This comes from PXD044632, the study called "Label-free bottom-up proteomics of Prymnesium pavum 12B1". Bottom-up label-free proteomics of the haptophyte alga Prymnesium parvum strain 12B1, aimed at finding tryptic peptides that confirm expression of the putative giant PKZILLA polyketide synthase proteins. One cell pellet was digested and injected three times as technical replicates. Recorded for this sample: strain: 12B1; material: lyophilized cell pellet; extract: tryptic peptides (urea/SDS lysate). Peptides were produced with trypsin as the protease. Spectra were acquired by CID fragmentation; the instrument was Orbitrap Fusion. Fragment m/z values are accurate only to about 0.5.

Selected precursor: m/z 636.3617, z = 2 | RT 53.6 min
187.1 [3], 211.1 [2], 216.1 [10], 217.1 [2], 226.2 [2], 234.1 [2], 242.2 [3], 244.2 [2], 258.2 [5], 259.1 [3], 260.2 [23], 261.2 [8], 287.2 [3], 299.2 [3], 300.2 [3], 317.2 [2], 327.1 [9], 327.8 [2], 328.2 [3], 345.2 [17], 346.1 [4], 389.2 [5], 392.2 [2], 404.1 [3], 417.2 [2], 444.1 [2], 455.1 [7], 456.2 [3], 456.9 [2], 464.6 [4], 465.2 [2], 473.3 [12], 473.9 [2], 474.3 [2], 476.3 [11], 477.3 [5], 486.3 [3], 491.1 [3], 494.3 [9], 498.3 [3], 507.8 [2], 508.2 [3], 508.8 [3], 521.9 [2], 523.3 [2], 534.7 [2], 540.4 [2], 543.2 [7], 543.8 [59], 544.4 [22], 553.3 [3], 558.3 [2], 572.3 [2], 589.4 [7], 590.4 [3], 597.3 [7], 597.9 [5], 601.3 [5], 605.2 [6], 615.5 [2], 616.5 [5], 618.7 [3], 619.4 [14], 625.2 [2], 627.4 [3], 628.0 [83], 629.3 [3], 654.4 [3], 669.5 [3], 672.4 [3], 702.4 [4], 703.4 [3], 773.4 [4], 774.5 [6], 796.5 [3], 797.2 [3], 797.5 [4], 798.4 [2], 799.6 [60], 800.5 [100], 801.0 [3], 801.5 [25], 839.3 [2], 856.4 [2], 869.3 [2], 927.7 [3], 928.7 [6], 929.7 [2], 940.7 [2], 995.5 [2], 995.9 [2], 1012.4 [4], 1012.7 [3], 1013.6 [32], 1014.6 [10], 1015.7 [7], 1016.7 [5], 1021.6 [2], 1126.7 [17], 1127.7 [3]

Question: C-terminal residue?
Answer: Residue: lysine (K).

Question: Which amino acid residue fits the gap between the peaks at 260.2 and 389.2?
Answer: Peak-to-peak difference 129.0; matches glutamate (E), residue mass 129.0.

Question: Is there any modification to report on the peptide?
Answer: None to report.

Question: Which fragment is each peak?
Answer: 260.2 is y2 +IK, 389.2 is y3 +E, 476.3 is y4 +S, 589.4 is y5 +L, 702.4 is y6 +L, 799.6 is y7 +P, 187.1 is b2 +AD, 258.2 is b3 +A, 345.2 is b4 +S, 473.3 is b5 +K, 796.5 is b8 +PLL, 1012.7 is b10 +SE, 327.1 is b4-H2O, 553.3 is b6-NH3, 995.5 is b10-NH3, 317.2 is a4, 590.4 is y5 iso1

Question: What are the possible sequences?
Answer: ADASKPLLSEIK, 99%

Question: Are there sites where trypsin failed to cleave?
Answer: None present.